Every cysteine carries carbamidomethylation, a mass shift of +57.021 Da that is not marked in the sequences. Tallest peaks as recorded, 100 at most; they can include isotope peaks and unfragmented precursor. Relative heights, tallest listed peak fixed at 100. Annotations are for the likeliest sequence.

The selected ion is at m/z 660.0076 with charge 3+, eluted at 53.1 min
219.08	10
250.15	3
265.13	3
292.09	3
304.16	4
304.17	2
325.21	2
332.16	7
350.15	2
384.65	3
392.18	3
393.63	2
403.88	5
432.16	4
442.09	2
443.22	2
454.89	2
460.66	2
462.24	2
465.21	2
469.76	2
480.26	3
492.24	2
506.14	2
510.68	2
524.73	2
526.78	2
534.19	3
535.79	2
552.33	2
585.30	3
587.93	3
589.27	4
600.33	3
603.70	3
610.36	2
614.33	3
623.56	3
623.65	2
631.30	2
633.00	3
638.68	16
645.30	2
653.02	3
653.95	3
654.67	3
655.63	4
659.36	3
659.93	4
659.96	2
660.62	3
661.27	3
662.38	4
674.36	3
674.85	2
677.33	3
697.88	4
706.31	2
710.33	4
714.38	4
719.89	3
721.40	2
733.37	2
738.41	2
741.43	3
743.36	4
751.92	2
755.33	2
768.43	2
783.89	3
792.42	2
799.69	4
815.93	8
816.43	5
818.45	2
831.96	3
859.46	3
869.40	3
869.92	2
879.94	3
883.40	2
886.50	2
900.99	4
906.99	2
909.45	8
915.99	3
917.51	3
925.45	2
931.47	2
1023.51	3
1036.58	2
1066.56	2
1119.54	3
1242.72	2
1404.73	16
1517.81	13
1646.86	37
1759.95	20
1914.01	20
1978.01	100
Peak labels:
- y8, 909.45
- y9, 1023.51
- y12(2+), 674.36
- y13, 1404.73
- y14, 1517.81
- y15, 1646.86
- y16, 1759.95
- y17(2+), 915.99
- b2, 219.08
- b3, 332.16
- b6, 631.30
- y17-H2O(2+), 906.99
- b9-NH3(2+), 469.76
- b10-NH3(2+), 526.78
- a3, 304.17
- precursor-CH4SO(3+), 638.68
- precursor, 1978.01
- y12(2+) M+1, 674.85
Candidate sequences:
#1 M[Oxidation]AIELGKPVNPNLHVGIC [high, 99%]
Monoisotopic mass: 1977.0176 Da
Matched intensity: 50%
Bond coverage: 8 of 17
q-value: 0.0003
Precursor neutral mass: 1977.001 Da
Termini: one end was not made by the enzyme
Order taken from the database: K7-V9, P11-C18

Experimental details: Protein digestion was performed with trypsin.